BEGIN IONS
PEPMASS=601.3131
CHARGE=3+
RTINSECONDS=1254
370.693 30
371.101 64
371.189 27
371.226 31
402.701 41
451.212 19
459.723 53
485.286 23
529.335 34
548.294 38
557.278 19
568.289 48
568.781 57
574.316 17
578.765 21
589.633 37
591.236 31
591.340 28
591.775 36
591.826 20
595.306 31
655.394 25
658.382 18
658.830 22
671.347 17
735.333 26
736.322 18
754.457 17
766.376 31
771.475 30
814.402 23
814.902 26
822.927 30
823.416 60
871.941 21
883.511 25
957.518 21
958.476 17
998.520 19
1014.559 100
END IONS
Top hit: RLSQIGVEN[Deamidated]TEENRR
Probability: 0.75
Alternatives: RLSQIGVENTEENRR as its M+1 isotope [0.15]
From protein: Fructose-bisphosphate aldolase C (ALDOC, P09972); Residues: 43-57; Species: Homo sapiens; Measured neutral mass: 1800.917 Da
Assignments, taking the likeliest candidate: y14^2 823.416; y6^2 402.701; prec-H2O^3 595.306; y14-NH3^2 814.902; b6 655.394; b8 883.511; b4 485.286; b14^2 814.402; b9 998.520; y4-NH3 557.278; y7-H2O^2 451.212; y4 574.316; b7 754.457

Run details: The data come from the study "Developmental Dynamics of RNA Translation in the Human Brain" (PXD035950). Sample source (organism): Homo sapiens. Recorded for this sample: material: cerebral cortex; time: adult. Enzymatic digestion was performed using trypsin. The mass spectrometer used was LTQ Orbitrap Velos, with CID as the fragmentation method.